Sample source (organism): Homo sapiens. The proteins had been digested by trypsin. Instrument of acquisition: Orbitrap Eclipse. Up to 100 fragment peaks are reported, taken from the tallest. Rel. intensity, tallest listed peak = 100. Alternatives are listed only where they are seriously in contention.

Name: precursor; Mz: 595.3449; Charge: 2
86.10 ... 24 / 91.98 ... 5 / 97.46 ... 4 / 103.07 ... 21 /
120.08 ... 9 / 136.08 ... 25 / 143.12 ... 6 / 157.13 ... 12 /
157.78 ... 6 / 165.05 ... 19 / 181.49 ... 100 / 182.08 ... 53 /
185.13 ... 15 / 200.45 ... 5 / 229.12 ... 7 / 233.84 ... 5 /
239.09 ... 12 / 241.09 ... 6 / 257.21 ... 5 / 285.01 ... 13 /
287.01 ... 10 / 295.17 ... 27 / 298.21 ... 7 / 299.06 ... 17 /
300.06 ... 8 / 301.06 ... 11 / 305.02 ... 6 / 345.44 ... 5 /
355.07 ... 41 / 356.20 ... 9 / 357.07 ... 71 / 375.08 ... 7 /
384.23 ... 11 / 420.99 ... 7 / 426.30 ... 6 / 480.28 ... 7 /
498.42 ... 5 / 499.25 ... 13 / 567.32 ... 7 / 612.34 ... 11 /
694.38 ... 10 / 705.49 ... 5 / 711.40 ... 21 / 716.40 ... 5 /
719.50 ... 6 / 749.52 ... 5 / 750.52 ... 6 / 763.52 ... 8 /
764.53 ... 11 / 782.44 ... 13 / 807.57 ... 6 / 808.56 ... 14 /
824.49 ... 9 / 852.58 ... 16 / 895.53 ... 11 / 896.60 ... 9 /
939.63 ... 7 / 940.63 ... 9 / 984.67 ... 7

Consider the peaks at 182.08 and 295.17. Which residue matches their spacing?
Difference 113.09, in line with leucine or isoleucine (L/I) (residue mass 113.08).

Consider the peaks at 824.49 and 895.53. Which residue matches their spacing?
Observed 71.04, residue mass 71.04, matched to alanine (A).

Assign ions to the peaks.
86.10 (imm L/I); 136.08 (imm Y); 182.08 (y1); 229.12 (b2); 295.17 (y2); 298.21 (internal LAL); 384.23 (internal VGNI); 499.25 (b5); 612.34 (b6); 694.38 (b7-17); 711.40 (b7); 824.49 (b8); 895.53 (b9)

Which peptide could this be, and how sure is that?
LDVGNIVLALY
P(correct): 99%

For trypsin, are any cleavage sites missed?
Count: 0.

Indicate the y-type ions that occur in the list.
y1 and y2.

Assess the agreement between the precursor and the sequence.
By calculation the m/z is 595.3450, which means an error of -0.1 ppm.